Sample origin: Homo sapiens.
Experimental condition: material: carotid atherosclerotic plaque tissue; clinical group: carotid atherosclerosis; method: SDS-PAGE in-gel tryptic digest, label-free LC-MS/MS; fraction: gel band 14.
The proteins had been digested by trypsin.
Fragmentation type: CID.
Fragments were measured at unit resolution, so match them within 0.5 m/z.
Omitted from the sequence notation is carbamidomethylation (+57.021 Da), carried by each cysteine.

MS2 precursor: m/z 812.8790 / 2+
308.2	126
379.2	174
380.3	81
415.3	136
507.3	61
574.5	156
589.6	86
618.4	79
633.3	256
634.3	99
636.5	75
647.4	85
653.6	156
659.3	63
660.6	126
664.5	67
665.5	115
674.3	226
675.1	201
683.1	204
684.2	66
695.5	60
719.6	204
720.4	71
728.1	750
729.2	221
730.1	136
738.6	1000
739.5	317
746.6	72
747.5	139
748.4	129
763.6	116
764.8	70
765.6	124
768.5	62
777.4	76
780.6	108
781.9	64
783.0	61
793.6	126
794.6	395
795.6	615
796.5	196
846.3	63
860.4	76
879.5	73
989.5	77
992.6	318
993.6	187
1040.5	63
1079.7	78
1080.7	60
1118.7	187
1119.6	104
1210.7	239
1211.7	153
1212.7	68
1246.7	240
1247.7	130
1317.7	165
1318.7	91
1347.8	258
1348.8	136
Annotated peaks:
* 308.2 = b3
* 379.2 = b4
* 415.3 = y3
* 507.3 = b5
* 618.4 = b6-H2O
* 633.3 = y5
* 634.3 = y5 M+1
* 636.5 = b6
* 659.3 = y11++
* 728.1 = y12++
* 738.6 = b13++
* 746.6 = y6
* 747.5 = b7-H2O
* 763.6 = y13++
* 765.6 = b7
* 860.4 = y7
* 879.5 = b8
* 989.5 = y8
* 992.6 = b9
* 993.6 = b9 M+1
* 1079.7 = b10
* 1080.7 = b10 M+1
* 1118.7 = y9
* 1119.6 = y9 M+1
* 1210.7 = b11
* 1211.7 = b11 M+1
* 1246.7 = y10
* 1247.7 = y10 M+1
* 1317.7 = y11
* 1318.7 = y11 M+1
* 1347.8 = b12
* 1348.8 = b12 M+1
Proposed sequence: VAHAKEENLSMHQM
How sure: 99%
Alternative assignments: nothing close
Mods: none; Formula: C67H109N21O22S2; Calculated monoisotopic mass: 1623.7497 Da; Precursor error: -3.9 ppm; Cleavage: one end was not made by the enzyme; Residues the ladder does not order: none